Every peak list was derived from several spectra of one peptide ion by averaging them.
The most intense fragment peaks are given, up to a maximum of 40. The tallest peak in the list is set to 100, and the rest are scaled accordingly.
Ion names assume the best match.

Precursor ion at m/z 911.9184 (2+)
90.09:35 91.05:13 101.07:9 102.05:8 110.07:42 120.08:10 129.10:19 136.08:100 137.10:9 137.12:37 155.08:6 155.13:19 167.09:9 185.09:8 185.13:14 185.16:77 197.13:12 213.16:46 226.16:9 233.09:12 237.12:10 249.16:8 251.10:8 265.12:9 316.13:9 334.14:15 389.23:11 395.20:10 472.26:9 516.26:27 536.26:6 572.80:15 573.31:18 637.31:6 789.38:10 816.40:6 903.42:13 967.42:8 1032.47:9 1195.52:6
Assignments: 155.13 [y1 +K(+8.01)]; 226.16 [y2 +A]; 389.23 [y3 +Y]; 536.26 [y4 +M(+15.99)]; 637.31 [y5 +T]; 967.42 [y8 +SNE]; 213.16 [b2 +VI]; 137.12 [y1-H2O]; 472.26 [y4-CH4SO]; 573.31 [y5-CH4SO]; 816.40 [y7-CH4SO]; 903.42 [y8-CH4SO]; 1032.47 [y9-CH4SO]; 1195.52 [y10-CH4SO]; 185.16 [a2]; 233.09 [int YS-H2O]; 237.12 [int TY-CO]; 251.10 [int YS]; 265.12 [int TY]; 102.05 [Imm-E]; 136.08 [Imm-Y]
Matches:
1. VIYSTYESNETM(+15.99)YAK(+8.01) 0.99
Elemental formula: C74[13C]6H119N15[15N]2O29S; Share of listed intensity explained: 60%; Bond coverage: 7 of 14; Protein match: Spermidine/putrescine-binding periplasmic protein (potD, P0AFK9); Species: Escherichia coli

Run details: The sample comes from Escherichia coli. Fragmentation method: HCD.